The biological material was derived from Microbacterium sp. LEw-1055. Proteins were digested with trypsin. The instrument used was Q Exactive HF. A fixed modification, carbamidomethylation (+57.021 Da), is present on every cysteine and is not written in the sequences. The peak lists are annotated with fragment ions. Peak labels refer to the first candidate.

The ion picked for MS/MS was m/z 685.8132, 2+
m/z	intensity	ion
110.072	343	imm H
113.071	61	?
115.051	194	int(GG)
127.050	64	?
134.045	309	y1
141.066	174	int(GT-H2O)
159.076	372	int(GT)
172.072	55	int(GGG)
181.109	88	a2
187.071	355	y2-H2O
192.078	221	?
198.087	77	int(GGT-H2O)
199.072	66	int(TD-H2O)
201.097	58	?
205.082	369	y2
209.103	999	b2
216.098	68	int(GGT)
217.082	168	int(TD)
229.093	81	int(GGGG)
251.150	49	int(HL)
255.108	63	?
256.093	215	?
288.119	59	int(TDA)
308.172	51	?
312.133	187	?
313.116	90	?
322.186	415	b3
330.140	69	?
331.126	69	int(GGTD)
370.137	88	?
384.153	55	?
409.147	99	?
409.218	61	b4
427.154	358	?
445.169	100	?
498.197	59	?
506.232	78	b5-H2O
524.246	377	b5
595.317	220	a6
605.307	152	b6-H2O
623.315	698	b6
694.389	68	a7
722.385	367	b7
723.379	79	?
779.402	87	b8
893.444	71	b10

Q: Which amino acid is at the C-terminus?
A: D, aspartate.

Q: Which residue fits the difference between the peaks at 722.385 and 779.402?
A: The gap amounts to 57.017; the matching residue is glycine (G) at residue mass 57.021.

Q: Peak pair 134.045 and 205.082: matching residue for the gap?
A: Gap 71.037: alanine (A), residue mass 71.037.

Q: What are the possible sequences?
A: AHLSDVVGGGGTDAD
How sure: 0.99

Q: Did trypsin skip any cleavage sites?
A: There are none.

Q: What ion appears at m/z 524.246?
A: The peak at m/z 524.246 is assigned to b5, which represents the first 5 residues (AHLSD), charge 1+.

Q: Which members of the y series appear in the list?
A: y1 and y2.

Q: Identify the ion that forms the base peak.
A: m/z 209.103 is assigned as b2, that is, the first 2 residues (AH), charge 1+.